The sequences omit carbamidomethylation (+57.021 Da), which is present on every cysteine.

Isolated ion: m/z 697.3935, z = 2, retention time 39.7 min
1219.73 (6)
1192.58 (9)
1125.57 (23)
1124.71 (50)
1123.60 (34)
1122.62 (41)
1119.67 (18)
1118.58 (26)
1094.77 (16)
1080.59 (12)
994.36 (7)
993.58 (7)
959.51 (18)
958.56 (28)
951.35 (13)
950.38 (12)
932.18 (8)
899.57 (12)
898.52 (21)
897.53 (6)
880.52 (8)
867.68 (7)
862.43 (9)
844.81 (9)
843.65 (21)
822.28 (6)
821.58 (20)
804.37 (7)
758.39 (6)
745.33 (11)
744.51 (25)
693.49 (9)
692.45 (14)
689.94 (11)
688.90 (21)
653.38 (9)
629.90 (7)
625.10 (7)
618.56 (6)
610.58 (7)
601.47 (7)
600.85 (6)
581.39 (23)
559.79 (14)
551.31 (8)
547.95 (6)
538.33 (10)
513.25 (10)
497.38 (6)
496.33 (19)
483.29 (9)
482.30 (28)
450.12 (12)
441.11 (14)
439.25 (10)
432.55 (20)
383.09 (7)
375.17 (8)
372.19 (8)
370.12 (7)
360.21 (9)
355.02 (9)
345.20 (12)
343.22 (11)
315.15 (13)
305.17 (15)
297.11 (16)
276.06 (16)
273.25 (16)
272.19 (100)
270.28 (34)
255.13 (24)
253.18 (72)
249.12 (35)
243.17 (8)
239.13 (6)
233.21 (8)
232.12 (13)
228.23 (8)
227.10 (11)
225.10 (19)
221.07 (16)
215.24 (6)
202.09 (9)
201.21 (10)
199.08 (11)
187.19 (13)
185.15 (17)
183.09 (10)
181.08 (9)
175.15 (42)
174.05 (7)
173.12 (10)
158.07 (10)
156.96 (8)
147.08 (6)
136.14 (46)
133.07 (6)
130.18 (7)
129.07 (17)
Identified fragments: y1 +R = 175.15, y2 +T = 276.06, y7 = 880.52, y9 +EL = 1122.62, b2 +TI = 215.24, b3 +G = 272.19, b10 = 1118.58, b11 +T = 1219.73, y1-NH3 = 158.07, b4-H2O = 383.09, b5-H2O = 496.33, b8-NH3 = 867.68, a2 = 187.19, b10 13C = 1119.67, y9 13C = 1123.60
Assignment: TIGELLEKHPTR
Probability correct: 90%
PTMs: none; Formula: C61H104N18O19; Calculated mass: 1392.7725 Da; Mass error: -0.0 ppm; Share of listed intensity explained: 23%; Bonds covered: 5 of 11; Protein match: Large ribosomal subunit protein uL13 (rplM, A0QSP8); Measured neutral mass: 1392.772 Da; Order not shown by the fragments: T1-I2, E4-L5, L6-P10

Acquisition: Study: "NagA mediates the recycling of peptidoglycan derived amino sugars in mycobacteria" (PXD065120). Material from Mycolicibacterium smegmatis was analysed. Sample conditions: material: whole cells; medium: Middlebrook 7H9; time: mid-exponential phase (OD600 0.8); genotype: wild type. Proteolysis was carried out with trypsin. Mass spectrometer used: Orbitrap Fusion. Fragment tolerance: 0.5 m/z.